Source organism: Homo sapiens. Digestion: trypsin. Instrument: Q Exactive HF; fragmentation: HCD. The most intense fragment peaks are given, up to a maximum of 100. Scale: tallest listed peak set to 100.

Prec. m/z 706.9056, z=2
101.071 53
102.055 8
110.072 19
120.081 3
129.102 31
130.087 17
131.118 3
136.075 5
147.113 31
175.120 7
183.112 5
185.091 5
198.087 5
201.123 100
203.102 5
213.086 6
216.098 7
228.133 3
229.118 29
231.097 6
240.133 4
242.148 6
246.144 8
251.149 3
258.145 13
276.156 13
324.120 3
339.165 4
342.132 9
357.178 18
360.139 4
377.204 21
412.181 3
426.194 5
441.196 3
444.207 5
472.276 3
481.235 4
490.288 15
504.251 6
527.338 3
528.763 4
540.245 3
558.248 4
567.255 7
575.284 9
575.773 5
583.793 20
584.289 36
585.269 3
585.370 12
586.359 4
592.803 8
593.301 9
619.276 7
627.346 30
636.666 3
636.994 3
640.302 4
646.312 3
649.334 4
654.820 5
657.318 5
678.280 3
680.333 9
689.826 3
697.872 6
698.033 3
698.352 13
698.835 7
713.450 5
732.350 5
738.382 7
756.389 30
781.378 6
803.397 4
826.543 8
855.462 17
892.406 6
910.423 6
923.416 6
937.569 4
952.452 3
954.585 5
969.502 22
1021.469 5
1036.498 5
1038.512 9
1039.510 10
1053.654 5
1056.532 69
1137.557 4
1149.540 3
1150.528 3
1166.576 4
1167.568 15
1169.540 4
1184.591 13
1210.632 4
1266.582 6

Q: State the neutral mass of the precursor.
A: 1411.797 Da. Working: subtract the proton mass 1.00728 from the m/z, then multiply by 2.

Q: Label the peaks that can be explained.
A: 147.11 (y1 +K); 276.16 (y2 +E); 585.37 (y5 +PLV); 713.45 (y6 +K); 826.54 (y7 +L); 954.59 (y8 +Q); 1053.65 (y9 +V); 527.34 (y9^2); 231.10 (b2 +ET); 360.14 (b3 +E); 129.10 (y1-H2O); 130.09 (y1-NH3); 258.15 (y2-H2O); 937.57 (y8-NH3); 213.09 (b2-H2O); 342.13 (b3-H2O); 441.20 (b4-H2O); 102.06 (a1); 203.10 (a2); 101.07 (imm Q)

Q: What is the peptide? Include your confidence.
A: ETEVQLKPLVEK
Match confidence: confident, 99%

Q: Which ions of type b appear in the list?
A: b2 and b3.